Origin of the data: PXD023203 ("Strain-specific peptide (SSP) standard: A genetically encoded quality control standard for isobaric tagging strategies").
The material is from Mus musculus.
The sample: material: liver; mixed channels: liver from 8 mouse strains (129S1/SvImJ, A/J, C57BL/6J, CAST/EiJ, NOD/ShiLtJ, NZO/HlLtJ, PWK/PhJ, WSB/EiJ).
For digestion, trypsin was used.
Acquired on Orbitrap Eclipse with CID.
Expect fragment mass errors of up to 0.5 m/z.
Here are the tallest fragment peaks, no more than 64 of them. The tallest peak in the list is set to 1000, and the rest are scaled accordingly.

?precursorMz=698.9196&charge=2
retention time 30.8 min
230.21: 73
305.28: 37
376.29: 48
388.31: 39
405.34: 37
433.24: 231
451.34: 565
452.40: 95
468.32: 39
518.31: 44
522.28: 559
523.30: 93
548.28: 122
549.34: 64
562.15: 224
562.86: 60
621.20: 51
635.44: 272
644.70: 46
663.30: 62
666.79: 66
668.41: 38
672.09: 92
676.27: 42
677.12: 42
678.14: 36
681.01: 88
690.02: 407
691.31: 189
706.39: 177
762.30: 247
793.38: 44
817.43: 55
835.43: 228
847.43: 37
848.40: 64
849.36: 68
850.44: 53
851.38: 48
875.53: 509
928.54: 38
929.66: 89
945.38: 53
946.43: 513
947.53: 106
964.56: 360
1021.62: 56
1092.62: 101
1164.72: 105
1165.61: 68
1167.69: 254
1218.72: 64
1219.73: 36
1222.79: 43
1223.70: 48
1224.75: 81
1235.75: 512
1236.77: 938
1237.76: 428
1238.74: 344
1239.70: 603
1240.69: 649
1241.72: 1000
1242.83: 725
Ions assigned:
- y1, 451.34
- y2, 522.28
- y3, 635.44
- y4, 706.39
- y5, 835.43
- y6, 964.56
- b1, 433.24
- b2, 562.15
- b3, 691.31
- b4, 762.30
- b5, 875.53
- b6, 946.43
- y5-H2O, 817.43
- b6-H2O, 928.54
- a1, 405.34
- a3, 663.30
- a5, 847.43
- p-H2O^2+, 690.02
- y1 13C, 452.40
- y2 13C, 523.30
- b6 13C, 947.53
Match: (+304.21)-QEEALAK(+304.21), probability 90%
PTMs: a TMTpro tag on the N-terminus and a TMTpro tag on K7
Theoretical neutral mass: 1395.8219 Da
Precursor error: +2.0 ppm
Bond coverage: 6 of 6